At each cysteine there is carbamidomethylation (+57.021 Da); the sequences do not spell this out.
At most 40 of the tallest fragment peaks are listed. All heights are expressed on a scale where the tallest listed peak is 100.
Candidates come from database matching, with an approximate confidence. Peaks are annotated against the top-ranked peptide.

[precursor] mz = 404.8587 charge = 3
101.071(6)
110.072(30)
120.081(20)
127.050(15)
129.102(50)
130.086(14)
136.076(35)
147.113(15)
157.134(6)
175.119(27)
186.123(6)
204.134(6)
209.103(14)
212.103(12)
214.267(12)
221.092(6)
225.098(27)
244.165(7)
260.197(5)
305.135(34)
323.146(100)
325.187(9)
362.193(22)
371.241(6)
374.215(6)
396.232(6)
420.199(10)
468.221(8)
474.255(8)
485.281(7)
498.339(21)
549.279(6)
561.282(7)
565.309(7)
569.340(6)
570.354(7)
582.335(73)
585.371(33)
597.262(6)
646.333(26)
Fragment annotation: y1 +R = 175.119; y4 +NLM(+15.99) = 549.279; y5 +P = 646.333; b2 +HA = 209.103; b3 +N = 323.146; b4 +P = 420.199; y3-CH4SO = 371.241; y4-CH4SO = 485.281; y5-CH4SO = 582.335; b3-H2O = 305.135; internal PNL = 325.187; H immonium = 110.072
Putative IDs:
#1 HANPM(+15.99)PNLM(+15.99)R: 99%
Modifications: oxidation on M5 and oxidation on M9; Precursor mass error: +0.3 ppm; Share of listed intensity explained: 48%; Cleavages seen: 6 of 9; Stretches of unproven order: H1-A2, N7-M9

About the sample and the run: Sample details: organism: microbial mat metagenome (Epsilon- and Gammaproteobacteria); material: filamentous microbial biofilm; setting: shallow-water marine gas vent, about 3 m depth; extract: total protein, Laemmli buffer and urea, in-gel trypsin digest; method: label-free nanoLC-MS/MS, C18, Q Exactive HF, data-dependent acquisition. For digestion, trypsin was used.